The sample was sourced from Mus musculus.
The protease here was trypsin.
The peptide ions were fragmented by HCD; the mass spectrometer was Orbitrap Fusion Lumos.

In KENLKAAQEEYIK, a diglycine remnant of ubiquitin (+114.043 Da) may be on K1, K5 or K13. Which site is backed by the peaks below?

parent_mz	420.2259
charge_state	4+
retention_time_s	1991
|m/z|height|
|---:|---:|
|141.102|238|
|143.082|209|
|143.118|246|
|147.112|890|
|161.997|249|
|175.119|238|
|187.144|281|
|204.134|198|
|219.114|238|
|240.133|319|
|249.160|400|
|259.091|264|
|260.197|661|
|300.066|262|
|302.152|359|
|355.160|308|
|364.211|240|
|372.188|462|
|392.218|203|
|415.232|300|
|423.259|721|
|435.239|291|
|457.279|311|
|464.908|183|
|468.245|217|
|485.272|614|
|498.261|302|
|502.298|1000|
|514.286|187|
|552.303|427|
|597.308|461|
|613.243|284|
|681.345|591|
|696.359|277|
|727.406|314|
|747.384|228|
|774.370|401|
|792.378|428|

Assigned site K5: KENLK[GG]AAQEEYIK. The ion evidence from b4 at 485.272 and y9^2 at 597.308 matches a modified K5 and not a modification on K1. The ions y1 at 147.112, y2 at 260.197 and y3 at 423.259 fit K5 and not K13.

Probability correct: 99%
What each peak is:
internal-AA 143.082
y1 147.112
b2-H2O 240.133
internal-EE 259.091
y2 260.197
b3-NH3 355.160
b5^2 364.211
b3 372.188
y3 423.259
b7^2 435.239
a4 457.279
b4-NH3 468.245
b4 485.272
y4 552.303
y9^2 597.308
y5 681.345
b5 727.406
y6-NH3 792.378